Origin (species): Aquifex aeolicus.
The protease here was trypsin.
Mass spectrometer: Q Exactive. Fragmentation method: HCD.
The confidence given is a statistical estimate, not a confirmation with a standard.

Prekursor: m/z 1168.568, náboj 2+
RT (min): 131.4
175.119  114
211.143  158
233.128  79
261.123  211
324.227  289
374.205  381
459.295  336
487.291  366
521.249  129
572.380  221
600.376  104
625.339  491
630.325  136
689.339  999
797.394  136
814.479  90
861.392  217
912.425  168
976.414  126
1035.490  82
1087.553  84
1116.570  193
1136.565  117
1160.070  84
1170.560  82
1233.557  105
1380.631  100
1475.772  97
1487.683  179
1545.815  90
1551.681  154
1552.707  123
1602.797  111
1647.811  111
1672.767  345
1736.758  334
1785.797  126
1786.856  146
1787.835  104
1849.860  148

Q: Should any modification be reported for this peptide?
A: Yes, list oxidation on M21.

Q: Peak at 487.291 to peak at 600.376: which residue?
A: Peak-to-peak difference 113.085; matches leucine or isoleucine (L/I), residue mass 113.084.

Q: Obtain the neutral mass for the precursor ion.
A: 2335.121 Da, the result of (m/z minus 1.00728) times 2.

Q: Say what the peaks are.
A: {"y1": 175.119, "y4": 521.249, "y6": 689.339, "y8": 861.392, "y9": 976.414, "y12": 1233.557, "y13": 1380.631, "y15": 1551.681, "y17": 1736.758, "y18": 1849.860, "b2": 261.123, "b3": 374.205, "b4": 487.291, "b5": 600.376, "b14": 1475.772, "b16": 1647.811, "y6-64": 625.339, "y8-64": 797.394, "y15-64": 1487.683, "y17-64": 1672.767, "a2": 233.128, "a4": 459.295, "a5": 572.380, "precursor-64^2": 1136.565, "precursor-17^2": 1160.070, "int. PL": 211.143, "int. PLI": 324.227}

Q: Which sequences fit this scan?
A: YPLIIGQGNFGSIDGDPAAQM[Oxidation]R [secure, 99%]

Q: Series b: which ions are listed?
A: b2, b3, b4, b5, b14 and b16.

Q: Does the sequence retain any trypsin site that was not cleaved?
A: Zero.

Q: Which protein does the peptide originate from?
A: Type 2 topoisomerase subunit A (gyrA, O67108), residues 99 to 120.